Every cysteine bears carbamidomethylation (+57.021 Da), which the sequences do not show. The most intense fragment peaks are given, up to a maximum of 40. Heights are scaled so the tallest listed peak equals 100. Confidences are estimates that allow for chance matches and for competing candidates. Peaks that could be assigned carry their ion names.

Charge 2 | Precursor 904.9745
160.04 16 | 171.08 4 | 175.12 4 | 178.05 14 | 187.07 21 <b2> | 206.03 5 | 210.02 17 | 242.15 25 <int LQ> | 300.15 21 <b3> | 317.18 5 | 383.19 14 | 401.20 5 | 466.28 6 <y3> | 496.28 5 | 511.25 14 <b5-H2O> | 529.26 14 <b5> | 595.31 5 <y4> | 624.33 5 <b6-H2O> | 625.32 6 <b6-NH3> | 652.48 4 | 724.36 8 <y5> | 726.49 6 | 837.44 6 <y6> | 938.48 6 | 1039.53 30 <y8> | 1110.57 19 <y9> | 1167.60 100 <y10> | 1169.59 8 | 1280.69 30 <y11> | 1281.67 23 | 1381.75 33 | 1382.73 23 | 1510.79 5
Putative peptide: GELQTIGATTLEEYRK, probability 99%
Elemental formula: C78H129N21O28 | Calculated monoisotopic mass: 1807.9316 Da | Mass error: +1.6 ppm | Intensity explained: 61% | Taxon: Amycolatopsis mediterranei | Residues whose order the peaks leave open: G1-E2, Q4-T5, Y14-K16

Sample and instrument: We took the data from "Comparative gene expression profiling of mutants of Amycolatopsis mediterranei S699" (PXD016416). The sample was taken from Amycolatopsis mediterranei S699. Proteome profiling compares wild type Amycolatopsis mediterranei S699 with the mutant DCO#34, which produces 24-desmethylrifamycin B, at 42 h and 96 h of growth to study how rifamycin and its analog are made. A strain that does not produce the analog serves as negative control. Sample conditions: material: cells. Proteolysis was carried out with trypsin. The mass spectrometer was Q Exactive.